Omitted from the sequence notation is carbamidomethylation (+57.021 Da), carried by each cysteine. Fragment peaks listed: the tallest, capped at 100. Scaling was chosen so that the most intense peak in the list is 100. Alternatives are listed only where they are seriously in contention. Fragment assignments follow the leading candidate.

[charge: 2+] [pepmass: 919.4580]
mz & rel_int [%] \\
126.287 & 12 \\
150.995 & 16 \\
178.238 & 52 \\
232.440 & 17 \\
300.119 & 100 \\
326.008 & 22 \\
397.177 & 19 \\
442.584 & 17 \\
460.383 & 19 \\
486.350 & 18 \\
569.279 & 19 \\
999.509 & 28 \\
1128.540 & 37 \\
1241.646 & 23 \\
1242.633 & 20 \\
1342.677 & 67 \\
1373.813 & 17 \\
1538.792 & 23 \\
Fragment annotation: 999.51 is y8; 1128.54 is y9 +E; 1241.65 is y10 +L; 1342.68 is y11 +T; 1538.79 is y13 +PV; 300.12 is b3 +PSD; 397.18 is b4 +P
Ranked matches:
* PSDPVTLESVQQHWSK	fairly high
Mods: none
Molecular formula: C81H124N22O27
Error: +0.4 ppm
Share of listed intensity explained: 56%
Backbone bonds with an ion: 6 of 15
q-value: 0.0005
Protein match: Peroxisomal multifunctional enzyme type 2 (LOC113504311, A0A7E5WQC5)
Protein positions: 259-274
Taxon: Trichoplusia ni
Residues whose order the peaks leave open: P1-D3, S9-K16

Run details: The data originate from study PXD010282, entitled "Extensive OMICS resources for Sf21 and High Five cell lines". Species listed for the study: Spodoptera frugiperda and Trichoplusia ni. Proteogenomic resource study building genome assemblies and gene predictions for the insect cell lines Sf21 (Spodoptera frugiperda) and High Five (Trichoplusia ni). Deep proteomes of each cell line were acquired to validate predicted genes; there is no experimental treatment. Sample details: strain: High Five; material: cells; extract: tryptic peptides, high pH reversed-phase prefractionated; method: MaxQuant Andromeda peak list, HCD FTMS. Digestion: trypsin. The peak lists were processed by MaxQuant, which moves fragments of known charge to their 1+ m/z.